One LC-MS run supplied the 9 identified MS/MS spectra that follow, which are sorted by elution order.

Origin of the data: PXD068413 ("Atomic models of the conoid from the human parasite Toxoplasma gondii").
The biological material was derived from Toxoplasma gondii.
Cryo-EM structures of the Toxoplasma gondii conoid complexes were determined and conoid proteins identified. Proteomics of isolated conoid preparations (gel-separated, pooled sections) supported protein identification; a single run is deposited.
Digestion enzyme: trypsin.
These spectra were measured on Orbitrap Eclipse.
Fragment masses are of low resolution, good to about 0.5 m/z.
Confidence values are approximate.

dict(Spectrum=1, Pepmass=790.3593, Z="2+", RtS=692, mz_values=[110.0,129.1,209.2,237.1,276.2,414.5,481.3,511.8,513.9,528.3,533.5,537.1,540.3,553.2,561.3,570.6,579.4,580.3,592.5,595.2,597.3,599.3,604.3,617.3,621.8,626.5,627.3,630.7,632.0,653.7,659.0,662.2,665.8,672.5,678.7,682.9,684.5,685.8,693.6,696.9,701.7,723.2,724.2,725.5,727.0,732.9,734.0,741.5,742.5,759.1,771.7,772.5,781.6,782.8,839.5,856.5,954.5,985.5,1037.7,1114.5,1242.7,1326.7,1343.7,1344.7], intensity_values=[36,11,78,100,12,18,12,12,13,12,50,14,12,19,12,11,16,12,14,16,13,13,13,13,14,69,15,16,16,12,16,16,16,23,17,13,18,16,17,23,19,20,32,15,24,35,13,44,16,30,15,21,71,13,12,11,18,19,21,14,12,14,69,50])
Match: HVTQEEDDGTGHVR (confidence 0.99)
Chemical formula: C63H98N22O26; Backbone bonds with an ion: 7 of 13; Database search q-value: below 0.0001; Taxon: Toxoplasma gondii; Stretches of unproven order: H1-V2, G9-R14
Matched peaks: 209.2: a2, 237.1: b2, 626.5: y6, 672.5: y12²⁺, 741.5: y7, 742.5: y7 13C, 781.6: p-H2O²⁺, 839.5: b7, 856.5: y8, 954.5: b8, 985.5: y9, 1114.5: y10, 1242.7: y11, 1343.7: y12, 1344.7: y12 13C

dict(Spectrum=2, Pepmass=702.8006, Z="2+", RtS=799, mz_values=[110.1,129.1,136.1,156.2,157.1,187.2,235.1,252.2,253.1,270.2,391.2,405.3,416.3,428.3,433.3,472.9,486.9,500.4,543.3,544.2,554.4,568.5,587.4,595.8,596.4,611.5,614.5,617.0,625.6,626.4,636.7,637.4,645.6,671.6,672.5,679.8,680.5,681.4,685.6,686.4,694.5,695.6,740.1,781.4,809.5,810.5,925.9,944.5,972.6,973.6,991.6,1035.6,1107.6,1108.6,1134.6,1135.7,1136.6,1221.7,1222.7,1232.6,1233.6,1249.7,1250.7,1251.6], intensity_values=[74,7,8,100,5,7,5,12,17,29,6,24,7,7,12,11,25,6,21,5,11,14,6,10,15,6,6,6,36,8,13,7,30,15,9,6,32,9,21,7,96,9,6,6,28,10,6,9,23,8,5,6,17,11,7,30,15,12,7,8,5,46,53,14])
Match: DVGRDHEYYNH (confidence 0.99)
Chemical formula: C60H81N19O21; Backbone bonds with an ion: 8 of 10; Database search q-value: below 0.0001; Taxon: Toxoplasma gondii; Stretches of unproven order: V2-R4
Matched peaks: 110.1: imm(H), 136.1: imm(Y), 156.2: y1, 187.2: a2, 252.2: y2-H2O, 270.2: y2, 405.3: b7²⁺, 416.3: y3-NH3, 428.3: b4, 433.3: y3, 486.9: b8²⁺, 543.3: b5, 544.2: b5 13C, 568.5: b9²⁺, 596.4: y4, 625.6: b10²⁺, 645.6: y10²⁺, 680.5: b6, 681.4: b6 13C, 781.4: a7, 809.5: b7, 810.5: b7 13C, 944.5: a8, 972.6: b8, 973.6: b8 13C, 1107.6: a9, 1135.7: b9, 1136.6: b9 13C, 1232.6: b10-NH3, 1233.6: b10-NH3 13C, 1249.7: b10

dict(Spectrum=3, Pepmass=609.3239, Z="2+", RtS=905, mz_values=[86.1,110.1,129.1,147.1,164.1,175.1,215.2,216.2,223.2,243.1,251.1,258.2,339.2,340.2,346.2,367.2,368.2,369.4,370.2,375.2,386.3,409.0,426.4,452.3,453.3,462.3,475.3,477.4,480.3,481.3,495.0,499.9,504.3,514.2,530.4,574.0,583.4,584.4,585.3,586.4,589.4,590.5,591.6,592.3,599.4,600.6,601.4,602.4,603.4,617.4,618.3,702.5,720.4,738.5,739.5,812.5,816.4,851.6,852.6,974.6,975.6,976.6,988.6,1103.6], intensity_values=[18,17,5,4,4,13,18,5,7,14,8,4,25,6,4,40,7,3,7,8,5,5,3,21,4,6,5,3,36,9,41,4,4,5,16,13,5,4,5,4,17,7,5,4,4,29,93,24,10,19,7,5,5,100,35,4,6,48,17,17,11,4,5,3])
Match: ASAHLHPELSR (confidence 0.99)
Chemical formula: C52H84N18O16; Backbone bonds with an ion: 9 of 10; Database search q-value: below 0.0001; Taxon: Toxoplasma gondii; Stretches of unproven order: L9-S10
Matched peaks: 86.1: imm(L/I), 110.1: imm(H), 175.1: y1, 339.2: a4, 367.2: b4, 368.2: b4 13C, 375.2: y3, 426.4: y7²⁺, 452.3: a5, 462.3: b5-H2O, 480.3: b5, 481.3: b5 13C, 495.0: y8²⁺, 504.3: y4, 530.4: y9²⁺, 574.0: y10²⁺, 583.4: y5-H2O, 589.4: a6, 599.4: b6-H2O, 600.6: p-H2O²⁺, 601.4: y5, 602.4: y5 13C, 617.4: b6, 618.3: b6 13C, 720.4: y6-H2O, 738.5: y6, 739.5: y6 13C, 851.6: y7, 852.6: y7 13C, 988.6: y8

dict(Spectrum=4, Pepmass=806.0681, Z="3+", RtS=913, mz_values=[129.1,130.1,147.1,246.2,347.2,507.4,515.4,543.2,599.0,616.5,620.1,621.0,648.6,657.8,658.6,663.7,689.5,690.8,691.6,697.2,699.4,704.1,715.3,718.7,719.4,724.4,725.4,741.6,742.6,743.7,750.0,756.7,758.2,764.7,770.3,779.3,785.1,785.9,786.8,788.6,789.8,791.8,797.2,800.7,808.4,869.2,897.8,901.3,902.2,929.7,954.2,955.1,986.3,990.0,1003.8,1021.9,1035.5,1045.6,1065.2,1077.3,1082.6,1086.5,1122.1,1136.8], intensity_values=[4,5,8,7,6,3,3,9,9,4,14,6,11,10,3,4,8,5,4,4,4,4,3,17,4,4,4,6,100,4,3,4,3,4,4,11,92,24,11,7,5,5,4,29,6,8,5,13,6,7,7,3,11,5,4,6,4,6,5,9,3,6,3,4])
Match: KREEM[Oxidation]RPSGEGHSSTDGLVTVK (confidence 0.90)
Chemical formula: C98H166N32O37S; Backbone bonds with an ion: 7 of 21; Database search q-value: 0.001; Taxon: Toxoplasma gondii; Stretches of unproven order: K1-E4, M5-D16
Matched peaks: 129.1: y1-H2O, 130.1: y1-NH3, 147.1: y1, 246.2: y2, 347.2: y3, 543.2: b4, 616.5: y6, 620.1: b17³⁺, 657.8: b18³⁺, 901.3: b16²⁺, 986.3: b18²⁺, 1035.5: b19²⁺

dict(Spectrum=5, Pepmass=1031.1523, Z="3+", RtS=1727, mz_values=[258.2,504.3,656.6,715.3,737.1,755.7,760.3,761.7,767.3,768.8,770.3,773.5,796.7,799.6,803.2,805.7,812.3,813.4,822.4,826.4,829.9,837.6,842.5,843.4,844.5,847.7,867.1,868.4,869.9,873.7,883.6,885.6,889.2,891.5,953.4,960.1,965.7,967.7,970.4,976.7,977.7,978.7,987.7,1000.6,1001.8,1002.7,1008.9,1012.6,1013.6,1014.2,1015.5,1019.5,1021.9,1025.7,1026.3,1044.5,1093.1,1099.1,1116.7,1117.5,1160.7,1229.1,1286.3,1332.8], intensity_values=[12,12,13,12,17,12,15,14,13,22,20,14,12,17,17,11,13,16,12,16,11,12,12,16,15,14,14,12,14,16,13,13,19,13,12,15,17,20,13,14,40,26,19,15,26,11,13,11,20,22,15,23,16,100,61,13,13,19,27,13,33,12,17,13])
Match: QGNEESKSPASSSASGDSSAHISSSVLTQQK (confidence 0.90)
Chemical formula: C123H203N39O54; Backbone bonds with an ion: 6 of 30; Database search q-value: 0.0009; Taxon: Toxoplasma gondii; Stretches of unproven order: Q1-K7, P9-D17, S18-H21, S23-L27, T28-K31
Matched peaks: 258.2: y2-NH3, 504.3: y4, 737.1: y14²⁺, 773.5: b7, 842.5: b8-H2O, 843.4: b8-NH3, 977.7: y9, 978.7: y9 13C, 1001.8: b21²⁺, 1116.7: y23²⁺

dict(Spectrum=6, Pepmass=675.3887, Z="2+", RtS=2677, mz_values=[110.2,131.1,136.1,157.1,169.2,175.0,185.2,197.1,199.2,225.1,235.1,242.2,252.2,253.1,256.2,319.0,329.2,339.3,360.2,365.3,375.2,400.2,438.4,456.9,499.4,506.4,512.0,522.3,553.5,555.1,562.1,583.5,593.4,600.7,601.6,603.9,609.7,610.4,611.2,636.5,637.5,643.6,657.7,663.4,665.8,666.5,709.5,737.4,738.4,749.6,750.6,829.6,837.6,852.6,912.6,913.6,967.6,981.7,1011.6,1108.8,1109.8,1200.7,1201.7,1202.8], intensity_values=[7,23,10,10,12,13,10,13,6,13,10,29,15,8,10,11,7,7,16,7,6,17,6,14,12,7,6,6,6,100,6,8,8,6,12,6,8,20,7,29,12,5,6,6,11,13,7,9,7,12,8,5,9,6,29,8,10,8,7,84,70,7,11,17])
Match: LQPVYLHVAGPR (confidence 0.99)
Chemical formula: C63H100N18O15; Backbone bonds with an ion: 9 of 11; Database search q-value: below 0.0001; Taxon: Toxoplasma gondii; Stretches of unproven order: L1-Q2, G10-P11
Matched peaks: 110.2: imm(H), 136.1: imm(Y), 157.1: y1-H2O, 175.0: y1, 225.1: b2-NH3, 242.2: b2, 319.0: y6²⁺, 329.2: y3, 339.3: b3, 375.2: y7²⁺, 400.2: y4, 438.4: b4, 456.9: y8²⁺, 499.4: y5, 506.4: y9²⁺, 555.1: y10²⁺, 583.5: b5-H2O, 601.6: b5, 636.5: y6, 637.5: y6 13C, 666.5: p-H2O²⁺, 749.6: y7, 912.6: y8, 913.6: y8 13C, 1011.6: y9, 1108.8: y10, 1109.8: y10 13C

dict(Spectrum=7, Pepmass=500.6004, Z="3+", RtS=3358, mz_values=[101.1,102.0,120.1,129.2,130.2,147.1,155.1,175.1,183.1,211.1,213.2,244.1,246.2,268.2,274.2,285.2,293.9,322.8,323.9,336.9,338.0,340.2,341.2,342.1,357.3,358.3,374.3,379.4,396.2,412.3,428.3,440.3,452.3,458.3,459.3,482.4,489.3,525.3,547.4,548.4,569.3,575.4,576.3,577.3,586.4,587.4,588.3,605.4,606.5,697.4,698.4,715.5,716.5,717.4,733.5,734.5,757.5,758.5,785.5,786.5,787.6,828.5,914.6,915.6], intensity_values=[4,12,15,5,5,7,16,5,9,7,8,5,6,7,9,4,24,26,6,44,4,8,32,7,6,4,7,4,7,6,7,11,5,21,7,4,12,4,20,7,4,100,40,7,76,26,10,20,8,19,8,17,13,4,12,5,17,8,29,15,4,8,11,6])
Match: DRVGFPLEPDQVK (confidence 0.99)
Chemical formula: C67H106N18O21; Backbone bonds with an ion: 9 of 12; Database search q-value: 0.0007; Taxon: Toxoplasma gondii; Stretches of unproven order: D1-G4
Matched peaks: 120.1: imm(F), 129.2: y1-H2O, 130.2: y1-NH3, 147.1: y1, 244.1: a2, 246.2: y2, 293.9: y5²⁺, 336.9: b6²⁺, 357.3: y3-NH3, 374.3: y3, 428.3: b4, 489.3: y4, 547.4: a5, 575.4: b5, 576.3: b5 13C, 586.4: y5, 587.4: y5 13C, 697.4: y6-H2O, 698.4: y6-H2O 13C, 715.5: y6, 785.5: b7, 786.5: b7 13C, 828.5: y7, 914.6: b8, 915.6: b8 13C

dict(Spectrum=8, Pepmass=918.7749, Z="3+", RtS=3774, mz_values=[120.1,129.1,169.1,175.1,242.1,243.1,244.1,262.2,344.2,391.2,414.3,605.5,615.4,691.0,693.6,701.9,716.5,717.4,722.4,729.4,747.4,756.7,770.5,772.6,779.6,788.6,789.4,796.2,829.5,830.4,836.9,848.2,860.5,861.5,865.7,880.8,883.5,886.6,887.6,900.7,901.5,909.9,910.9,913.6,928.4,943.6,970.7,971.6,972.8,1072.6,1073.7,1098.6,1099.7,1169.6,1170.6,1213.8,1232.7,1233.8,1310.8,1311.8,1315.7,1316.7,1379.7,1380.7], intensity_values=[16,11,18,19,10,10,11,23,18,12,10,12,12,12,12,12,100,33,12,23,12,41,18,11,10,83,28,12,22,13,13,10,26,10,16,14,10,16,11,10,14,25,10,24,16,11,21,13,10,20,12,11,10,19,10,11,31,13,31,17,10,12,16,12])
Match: AQNYHDKATDLEAQAQSLSEELHR (confidence 0.90)
Chemical formula: C115H180N36O43; Backbone bonds with an ion: 6 of 23; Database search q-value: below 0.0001; Taxon: Toxoplasma gondii; Stretches of unproven order: A1-Q14, S19-H23
Matched peaks: 175.1: y1, 729.4: b6 or b13²⁺, 770.5: y6, 883.5: y7, 970.7: y8, 971.6: y8 13C, 1098.6: y9, 1099.7: y9 13C, 1169.6: y10, 1170.6: y10 13C

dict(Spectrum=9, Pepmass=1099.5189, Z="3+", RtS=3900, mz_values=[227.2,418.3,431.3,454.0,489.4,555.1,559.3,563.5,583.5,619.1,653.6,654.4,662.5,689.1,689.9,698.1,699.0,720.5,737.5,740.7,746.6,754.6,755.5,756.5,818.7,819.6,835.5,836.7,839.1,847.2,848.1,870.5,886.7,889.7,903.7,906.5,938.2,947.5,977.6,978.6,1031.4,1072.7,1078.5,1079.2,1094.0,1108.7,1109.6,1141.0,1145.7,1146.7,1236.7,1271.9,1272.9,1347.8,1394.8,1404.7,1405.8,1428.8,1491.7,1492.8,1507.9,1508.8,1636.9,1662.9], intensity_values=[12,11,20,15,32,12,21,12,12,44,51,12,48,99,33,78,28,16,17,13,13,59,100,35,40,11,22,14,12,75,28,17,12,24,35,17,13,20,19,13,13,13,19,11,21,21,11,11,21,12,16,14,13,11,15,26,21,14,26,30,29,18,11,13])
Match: SRPELHDAAMQSAIQGLSGSDGAM[Oxidation]DPVGAHFK (confidence 0.99)
Chemical formula: C138H218N42O48S2; Backbone bonds with an ion: 21 of 31; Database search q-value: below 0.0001; Taxon: Toxoplasma gondii; Stretches of unproven order: S1-L5, S20-D21, G22-A23, P26-V27, G28-A29, H30-K32
Matched peaks: 418.3: b7²⁺, 431.3: y3, 454.0: b8²⁺, 489.4: b9²⁺, 555.1: b10²⁺ or y17³⁺, 559.3: y5, 583.5: b5, 619.1: b11²⁺, 662.5: b12²⁺, 698.1: b13²⁺, 720.5: b6, 746.6: y15²⁺, 754.6: b14²⁺, 755.5: y7, 756.5: y7 13C, 818.7: b15²⁺, 835.5: b7, 836.7: b7 13C, 847.2: b16²⁺, 870.5: y8, 886.7: y18-H2O²⁺, 903.7: b17²⁺, 906.5: b8, 938.2: b18-H2O²⁺, 947.5: b18²⁺, 977.6: b9, 978.6: b9 13C, 1031.4: y21²⁺, 1094.0: p-H2O³⁺, 1108.7: b10, 1109.6: b10 13C, 1141.0: b23²⁺, 1145.7: y11, 1146.7: y11 13C, 1236.7: b11, 1271.9: b25²⁺, 1347.8: y13, 1394.8: b13, 1404.7: y14, 1405.8: y14 13C, 1491.7: y15, 1492.8: y15 13C, 1507.9: b14, 1508.8: b14 13C